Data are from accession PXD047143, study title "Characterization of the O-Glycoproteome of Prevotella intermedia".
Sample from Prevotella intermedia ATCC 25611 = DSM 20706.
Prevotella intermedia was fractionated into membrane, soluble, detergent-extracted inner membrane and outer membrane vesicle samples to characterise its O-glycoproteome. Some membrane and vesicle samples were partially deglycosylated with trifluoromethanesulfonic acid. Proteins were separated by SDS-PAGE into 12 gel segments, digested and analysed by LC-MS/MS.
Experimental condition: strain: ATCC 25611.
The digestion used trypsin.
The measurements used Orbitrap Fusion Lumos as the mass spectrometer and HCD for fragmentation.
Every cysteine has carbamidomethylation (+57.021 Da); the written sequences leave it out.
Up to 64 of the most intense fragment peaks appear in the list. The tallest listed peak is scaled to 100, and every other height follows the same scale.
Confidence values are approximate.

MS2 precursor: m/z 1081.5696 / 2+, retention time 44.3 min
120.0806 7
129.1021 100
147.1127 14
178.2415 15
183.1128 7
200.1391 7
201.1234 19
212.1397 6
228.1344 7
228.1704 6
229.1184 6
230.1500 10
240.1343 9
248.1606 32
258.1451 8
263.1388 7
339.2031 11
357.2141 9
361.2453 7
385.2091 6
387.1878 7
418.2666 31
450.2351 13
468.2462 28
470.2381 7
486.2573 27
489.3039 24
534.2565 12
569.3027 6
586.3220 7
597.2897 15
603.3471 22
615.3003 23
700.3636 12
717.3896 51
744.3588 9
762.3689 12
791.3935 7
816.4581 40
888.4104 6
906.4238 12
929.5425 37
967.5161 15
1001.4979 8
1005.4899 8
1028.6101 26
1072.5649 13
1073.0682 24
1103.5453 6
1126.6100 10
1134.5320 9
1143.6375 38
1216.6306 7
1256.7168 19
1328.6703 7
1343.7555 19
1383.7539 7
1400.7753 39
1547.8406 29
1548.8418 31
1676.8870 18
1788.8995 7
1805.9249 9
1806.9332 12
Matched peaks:
- 120.08: Imm-F
- 129.10: y1-H2O
- 147.11: y1
- 201.12: a2
- 228.17: int VK
- 229.12: b2
- 230.15: y2-H2O
- 240.13: int KE-H2O
- 248.16: y2
- 258.15: int KE
- 339.20: b3-H2O
- 357.21: b3
- 361.25: y3
- 387.19: int KEE
- 418.27: y4
- 468.25: b4-H2O
- 486.26: b4
- 489.30: y5
- 534.26: int KEEF
- 586.32: y6-NH3
- 597.29: b5-H2O
- 603.35: y6
- 615.30: b5
- 700.36: y7-NH3
- 717.39: y7
- 744.36: b6-H2O
- 762.37: b6
- 816.46: y8
- 888.41: b8-H2O
- 906.42: b8
- 929.54: y9
- 967.52: y18++
- 1001.50: b9-H2O
- 1028.61: y10
- 1072.56: precursor-H2O++
- 1073.07: precursor-NH3++
- 1126.61: y11-NH3
- 1134.53: b10
- 1143.64: y11
- 1256.72: y12
- 1328.67: b12-H2O
- 1343.76: y13
- 1383.75: y14-NH3
- 1400.78: y14
- 1547.84: y15
- 1548.84: y15 13C
- 1676.89: y16
- 1788.90: y17-NH3
- 1805.92: y17
- 1806.93: y17 13C
Sequence: Q[Deamidated]VKEEFGSIDVLVNNAGITK (99%)
Calculated mass: 2161.1267 Da
Mass error: -0.9 ppm
Explained intensity: 90%
Bonds covered: 18 of 19
Source protein: 3-oxoacyl-[acyl-carrier-protein] reductase (fabG, A0A2M8M3H7)
Location: 77-96
Precursor neutral mass: 2161.125 Da